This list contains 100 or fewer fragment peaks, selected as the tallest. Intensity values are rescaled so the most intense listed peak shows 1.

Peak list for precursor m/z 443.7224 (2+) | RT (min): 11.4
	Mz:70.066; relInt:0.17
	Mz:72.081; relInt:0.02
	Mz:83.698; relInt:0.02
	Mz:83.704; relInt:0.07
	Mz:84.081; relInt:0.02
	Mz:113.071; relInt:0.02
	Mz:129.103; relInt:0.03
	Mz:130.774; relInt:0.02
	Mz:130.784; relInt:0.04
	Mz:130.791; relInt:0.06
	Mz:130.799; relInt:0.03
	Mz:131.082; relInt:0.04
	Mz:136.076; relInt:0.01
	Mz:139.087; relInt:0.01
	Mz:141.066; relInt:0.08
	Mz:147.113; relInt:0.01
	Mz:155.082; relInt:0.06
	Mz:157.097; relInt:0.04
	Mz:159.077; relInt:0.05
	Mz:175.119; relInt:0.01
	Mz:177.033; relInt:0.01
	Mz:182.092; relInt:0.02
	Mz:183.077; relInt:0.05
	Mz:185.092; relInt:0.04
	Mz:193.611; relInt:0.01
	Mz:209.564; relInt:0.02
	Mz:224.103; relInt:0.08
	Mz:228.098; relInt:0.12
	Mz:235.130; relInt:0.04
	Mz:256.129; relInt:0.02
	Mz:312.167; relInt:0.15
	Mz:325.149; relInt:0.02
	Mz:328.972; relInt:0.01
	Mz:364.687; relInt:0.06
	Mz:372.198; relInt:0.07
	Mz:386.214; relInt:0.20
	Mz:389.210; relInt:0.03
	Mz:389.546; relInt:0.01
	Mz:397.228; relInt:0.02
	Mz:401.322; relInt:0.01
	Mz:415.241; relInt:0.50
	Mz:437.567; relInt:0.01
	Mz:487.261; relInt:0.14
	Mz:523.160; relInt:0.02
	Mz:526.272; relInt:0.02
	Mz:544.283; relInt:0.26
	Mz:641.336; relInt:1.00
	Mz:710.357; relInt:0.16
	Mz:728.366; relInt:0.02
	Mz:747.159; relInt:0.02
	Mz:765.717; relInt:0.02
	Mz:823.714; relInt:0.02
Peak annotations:
175.12	y1
386.21	y3
487.26	y4
544.28	y5
641.34	y6
728.37	y7
364.69	y7++
159.08	b2
235.13	y4-H2O++
526.27	y5-H2O
312.17	y6-H2O++
710.36	y7-H2O
141.07	b2-H2O
228.10	b3-H2O
325.15	b4-H2O
131.08	a2
155.08	int PG
157.10	int SP-CO
185.09	int SP
256.13	int PGT
70.07	imm P
Peptide: GTSPGTPNR
P(correct): 0.99
Elemental formula: C35H59N13O14
Calculated monoisotopic mass: 885.4304 Da
Mass error: -0.2 ppm
Protein: Prolow-density lipoprotein receptor-related protein 1 (LRP1, Q07954)
Measured neutral mass: 885.430 Da
Order not shown by the fragments: G1-T2, P7-N8

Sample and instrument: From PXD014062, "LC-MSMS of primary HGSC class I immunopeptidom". The sample comes from Homo sapiens. Recorded for this sample: material: ovarian tumor tissue; clinical group: high-grade serous ovarian carcinoma; extract: MHC class I immunoprecipitated peptides (W6/32). Protease treatment was omitted before the peptides were measured. Data were collected on Q Exactive HF.